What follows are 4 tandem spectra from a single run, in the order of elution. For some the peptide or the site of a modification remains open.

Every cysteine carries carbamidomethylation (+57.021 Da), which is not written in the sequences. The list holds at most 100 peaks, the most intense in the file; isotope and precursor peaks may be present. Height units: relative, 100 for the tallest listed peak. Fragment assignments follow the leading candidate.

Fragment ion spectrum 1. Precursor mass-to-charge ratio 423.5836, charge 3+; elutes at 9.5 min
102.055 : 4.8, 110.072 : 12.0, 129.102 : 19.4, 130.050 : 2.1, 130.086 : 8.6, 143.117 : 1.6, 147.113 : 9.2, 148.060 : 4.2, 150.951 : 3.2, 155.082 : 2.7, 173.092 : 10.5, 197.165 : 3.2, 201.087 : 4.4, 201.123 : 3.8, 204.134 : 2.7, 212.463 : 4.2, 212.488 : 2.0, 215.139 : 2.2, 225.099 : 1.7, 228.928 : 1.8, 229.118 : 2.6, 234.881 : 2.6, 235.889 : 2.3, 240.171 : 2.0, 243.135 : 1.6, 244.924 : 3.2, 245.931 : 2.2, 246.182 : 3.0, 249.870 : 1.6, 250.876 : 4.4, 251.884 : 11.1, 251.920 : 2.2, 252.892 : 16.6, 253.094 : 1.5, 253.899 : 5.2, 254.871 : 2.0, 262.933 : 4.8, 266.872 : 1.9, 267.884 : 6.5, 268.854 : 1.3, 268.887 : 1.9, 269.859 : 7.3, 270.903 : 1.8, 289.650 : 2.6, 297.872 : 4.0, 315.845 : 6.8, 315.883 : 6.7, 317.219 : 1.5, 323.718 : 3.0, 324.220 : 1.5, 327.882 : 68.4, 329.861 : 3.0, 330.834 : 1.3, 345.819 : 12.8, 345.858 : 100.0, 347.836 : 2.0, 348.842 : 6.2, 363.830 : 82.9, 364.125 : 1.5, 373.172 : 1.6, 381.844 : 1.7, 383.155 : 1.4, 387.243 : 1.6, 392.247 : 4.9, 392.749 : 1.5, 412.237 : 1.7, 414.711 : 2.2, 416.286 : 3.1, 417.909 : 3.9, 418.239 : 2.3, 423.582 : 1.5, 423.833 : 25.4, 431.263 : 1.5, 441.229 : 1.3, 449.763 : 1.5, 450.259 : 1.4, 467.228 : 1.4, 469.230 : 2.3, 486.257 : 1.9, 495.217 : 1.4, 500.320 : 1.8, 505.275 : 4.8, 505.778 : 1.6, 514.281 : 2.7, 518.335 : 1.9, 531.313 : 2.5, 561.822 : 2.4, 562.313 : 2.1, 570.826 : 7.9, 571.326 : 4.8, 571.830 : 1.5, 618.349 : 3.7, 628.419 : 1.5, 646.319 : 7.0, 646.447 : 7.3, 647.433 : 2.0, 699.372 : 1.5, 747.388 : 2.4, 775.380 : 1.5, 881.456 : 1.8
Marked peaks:
102.055,immonium E
110.072,immonium H
129.102,y(1)-H2O
130.086,y(1)-NH3
147.113,y(1)
204.134,y(3)^2
323.718,y(5)^2
324.220,y(5)^2 isotope
392.247,y(6)^2
392.749,y(6)^2 isotope
417.909,parent-NH3^3
418.239,parent-NH3^3 isotope
423.582,parent^3
449.763,y(7)^2
469.230,b(4)-NH3
486.257,b(4)
505.275,b(8)^2
505.778,b(8)^2 isotope
514.281,y(8)^2
561.822,b(9)^2
562.313,y(9)-NH3^2
570.826,y(9)^2
571.326,y(9)^2 isotope
571.830,y(9)^2 2nd isotope
Candidate peptides:
#1 KLEDHPK[+14.0157]FLK - 40%
#2 none of these - 60%

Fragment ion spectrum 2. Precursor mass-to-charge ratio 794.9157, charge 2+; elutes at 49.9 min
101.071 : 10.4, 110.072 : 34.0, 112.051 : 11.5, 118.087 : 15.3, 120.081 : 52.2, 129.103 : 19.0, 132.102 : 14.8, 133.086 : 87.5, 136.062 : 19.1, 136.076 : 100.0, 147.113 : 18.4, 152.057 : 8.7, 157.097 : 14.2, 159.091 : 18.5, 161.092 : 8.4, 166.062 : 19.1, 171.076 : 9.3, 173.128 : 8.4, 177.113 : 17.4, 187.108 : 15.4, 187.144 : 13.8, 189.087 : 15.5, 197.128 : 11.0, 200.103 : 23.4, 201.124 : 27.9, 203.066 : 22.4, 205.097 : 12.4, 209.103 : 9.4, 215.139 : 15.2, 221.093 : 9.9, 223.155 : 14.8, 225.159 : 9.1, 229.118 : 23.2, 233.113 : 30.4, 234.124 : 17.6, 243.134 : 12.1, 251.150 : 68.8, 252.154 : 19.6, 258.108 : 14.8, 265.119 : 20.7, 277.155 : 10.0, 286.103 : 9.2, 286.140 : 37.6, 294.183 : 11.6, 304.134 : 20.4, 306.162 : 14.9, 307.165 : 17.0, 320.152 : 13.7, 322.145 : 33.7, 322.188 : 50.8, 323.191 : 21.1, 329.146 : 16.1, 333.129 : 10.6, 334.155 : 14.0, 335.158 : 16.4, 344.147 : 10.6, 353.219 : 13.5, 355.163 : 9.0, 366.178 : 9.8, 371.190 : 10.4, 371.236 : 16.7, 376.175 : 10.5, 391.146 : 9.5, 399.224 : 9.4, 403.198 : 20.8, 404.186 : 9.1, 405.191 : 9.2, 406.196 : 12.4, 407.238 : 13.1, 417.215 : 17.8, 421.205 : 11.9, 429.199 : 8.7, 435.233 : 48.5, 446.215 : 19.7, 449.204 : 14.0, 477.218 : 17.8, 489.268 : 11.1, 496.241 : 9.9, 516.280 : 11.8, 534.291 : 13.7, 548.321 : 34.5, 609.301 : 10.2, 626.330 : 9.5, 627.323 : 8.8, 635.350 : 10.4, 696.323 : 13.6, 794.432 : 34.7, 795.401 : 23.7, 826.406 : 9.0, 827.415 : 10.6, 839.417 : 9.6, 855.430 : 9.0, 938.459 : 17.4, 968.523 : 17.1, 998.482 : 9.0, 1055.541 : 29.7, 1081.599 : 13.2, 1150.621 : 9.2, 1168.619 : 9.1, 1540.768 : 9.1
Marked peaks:
110.072,immonium H
118.087,y(1)
129.103,a(2)
136.076,immonium Y
157.097,b(2)
233.113,y(2)
391.146,int. STSD
399.224,int. TLPS
403.198,b(4)-H2O
421.205,b(4)
435.233,int. LPSH
516.280,b(5)-H2O
534.291,b(5)
548.321,int. PSHII
626.330,b(12)-H2O^2
635.350,b(12)^2
855.430,b(8)
968.523,b(9)
1055.541,y(10)
1081.599,b(10)
1150.621,b(11)-H2O
1168.619,b(11)
Candidate peptides:
#1 VGYTLPSHIISTSDV - 99%

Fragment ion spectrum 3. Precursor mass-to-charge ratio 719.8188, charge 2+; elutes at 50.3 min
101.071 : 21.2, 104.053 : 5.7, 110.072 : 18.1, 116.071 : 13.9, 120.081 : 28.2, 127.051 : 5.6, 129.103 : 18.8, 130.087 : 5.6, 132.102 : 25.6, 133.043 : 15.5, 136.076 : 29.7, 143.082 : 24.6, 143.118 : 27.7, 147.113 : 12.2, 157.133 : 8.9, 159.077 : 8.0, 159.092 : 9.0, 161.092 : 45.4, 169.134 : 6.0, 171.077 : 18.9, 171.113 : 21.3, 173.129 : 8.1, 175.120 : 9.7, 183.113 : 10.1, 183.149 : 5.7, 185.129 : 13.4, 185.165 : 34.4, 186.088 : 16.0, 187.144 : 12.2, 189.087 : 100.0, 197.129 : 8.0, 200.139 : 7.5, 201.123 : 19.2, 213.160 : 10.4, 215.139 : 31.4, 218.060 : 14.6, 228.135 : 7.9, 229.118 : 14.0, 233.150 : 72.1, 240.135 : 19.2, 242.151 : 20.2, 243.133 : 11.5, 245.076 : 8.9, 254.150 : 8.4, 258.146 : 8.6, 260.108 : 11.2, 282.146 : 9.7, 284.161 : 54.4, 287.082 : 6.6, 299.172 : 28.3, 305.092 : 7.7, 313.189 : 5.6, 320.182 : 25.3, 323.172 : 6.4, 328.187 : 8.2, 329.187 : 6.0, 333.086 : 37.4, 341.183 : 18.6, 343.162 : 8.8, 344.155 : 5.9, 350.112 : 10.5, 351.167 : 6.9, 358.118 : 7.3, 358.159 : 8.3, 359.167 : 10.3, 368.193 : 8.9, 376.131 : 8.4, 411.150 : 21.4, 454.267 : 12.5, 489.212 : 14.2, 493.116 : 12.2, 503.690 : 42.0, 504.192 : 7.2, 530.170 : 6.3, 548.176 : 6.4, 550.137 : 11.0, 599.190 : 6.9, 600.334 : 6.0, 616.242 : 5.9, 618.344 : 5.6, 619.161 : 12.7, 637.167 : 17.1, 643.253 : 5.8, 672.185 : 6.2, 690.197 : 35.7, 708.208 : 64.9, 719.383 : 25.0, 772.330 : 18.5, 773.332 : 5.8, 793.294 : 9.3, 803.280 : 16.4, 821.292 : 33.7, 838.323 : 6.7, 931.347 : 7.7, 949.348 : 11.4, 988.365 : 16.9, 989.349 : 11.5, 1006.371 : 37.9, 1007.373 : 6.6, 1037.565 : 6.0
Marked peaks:
101.071,immonium Q
132.102,y(1)
133.043,a(1)
215.139,y(2)-H2O
218.060,b(2)
233.150,y(2)
240.135,int. GIS-H2O
258.146,int. GIS
299.172,int. LQG
305.092,a(3)
313.189,int. ALQ
320.182,y(3)
333.086,b(3)
376.131,int. CGSA
493.116,b(4)
550.137,b(5)
600.334,y(6)-H2O
618.344,y(6)
619.161,b(6)-H2O
637.167,b(6)
690.197,b(7)-H2O
708.208,b(7)
793.294,a(8)
803.280,b(8)-H2O
821.292,b(8)
931.347,b(9)-H2O
949.348,b(9)
988.365,b(10)-H2O
989.349,b(10)-NH3
1006.371,b(10)
1007.373,b(10) isotope
Candidate peptides:
#1 CGDCGSALQGISTL - 99%

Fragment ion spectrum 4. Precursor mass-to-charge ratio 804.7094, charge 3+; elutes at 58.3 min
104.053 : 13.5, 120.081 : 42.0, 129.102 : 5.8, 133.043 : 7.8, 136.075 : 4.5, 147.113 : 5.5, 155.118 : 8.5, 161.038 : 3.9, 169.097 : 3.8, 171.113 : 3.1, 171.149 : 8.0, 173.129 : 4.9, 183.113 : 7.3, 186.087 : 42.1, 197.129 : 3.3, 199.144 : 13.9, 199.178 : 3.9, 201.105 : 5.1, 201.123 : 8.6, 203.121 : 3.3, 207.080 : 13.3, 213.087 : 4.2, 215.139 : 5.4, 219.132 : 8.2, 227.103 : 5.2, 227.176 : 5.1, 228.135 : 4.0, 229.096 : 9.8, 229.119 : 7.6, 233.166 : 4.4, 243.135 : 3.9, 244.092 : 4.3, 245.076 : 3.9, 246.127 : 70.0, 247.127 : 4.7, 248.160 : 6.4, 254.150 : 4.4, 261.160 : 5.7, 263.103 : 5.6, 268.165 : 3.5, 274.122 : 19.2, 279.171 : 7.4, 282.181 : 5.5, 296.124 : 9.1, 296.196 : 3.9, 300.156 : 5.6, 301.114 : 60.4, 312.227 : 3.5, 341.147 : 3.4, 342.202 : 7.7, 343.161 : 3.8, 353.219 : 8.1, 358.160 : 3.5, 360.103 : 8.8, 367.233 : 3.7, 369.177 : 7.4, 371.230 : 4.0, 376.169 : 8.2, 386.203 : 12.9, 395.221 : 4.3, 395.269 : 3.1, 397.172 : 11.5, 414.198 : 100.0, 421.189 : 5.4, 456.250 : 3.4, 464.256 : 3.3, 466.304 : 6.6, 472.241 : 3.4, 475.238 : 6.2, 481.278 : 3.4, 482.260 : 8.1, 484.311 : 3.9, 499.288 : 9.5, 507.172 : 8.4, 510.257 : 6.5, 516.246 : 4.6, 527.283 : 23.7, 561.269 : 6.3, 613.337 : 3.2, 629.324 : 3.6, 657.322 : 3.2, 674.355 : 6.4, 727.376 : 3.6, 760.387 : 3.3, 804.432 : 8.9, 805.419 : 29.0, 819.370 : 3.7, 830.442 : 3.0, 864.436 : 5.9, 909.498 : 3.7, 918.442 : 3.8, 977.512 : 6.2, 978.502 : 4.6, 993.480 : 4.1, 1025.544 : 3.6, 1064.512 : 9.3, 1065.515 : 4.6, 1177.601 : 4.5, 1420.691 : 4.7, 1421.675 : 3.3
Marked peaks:
120.081,immonium F
129.102,y(1)-H2O
133.043,a(1)
147.113,y(1)
246.127,a(2)
248.160,y(2)
274.122,b(2)
343.161,int. VNE
358.160,int. EDI
360.103,int. DED
421.189,b(3)
507.172,int. FDED
613.337,y(5)
727.376,y(6)
760.387,y(13)^2
864.436,y(7)
993.480,y(8)
1064.512,y(9)
1065.515,y(9) isotope
1177.601,y(10)
1420.691,y(12)
Candidate peptides:
#1 CLFDEDIVNEIAEHNAFFTK - 99%

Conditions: The origin of the sample is Saccharomyces cerevisiae. The sample: material: affinity-purified protein complexes from cell lysate; medium: YPD rich medium; time: grown to OD600 1.0; extract: anti-FLAG or IgG bead affinity purification, on-bead trypsin digest. Peptides were produced with trypsin as the protease. The fragmentation method was HCD, and the measurements were made on Q Exactive HF.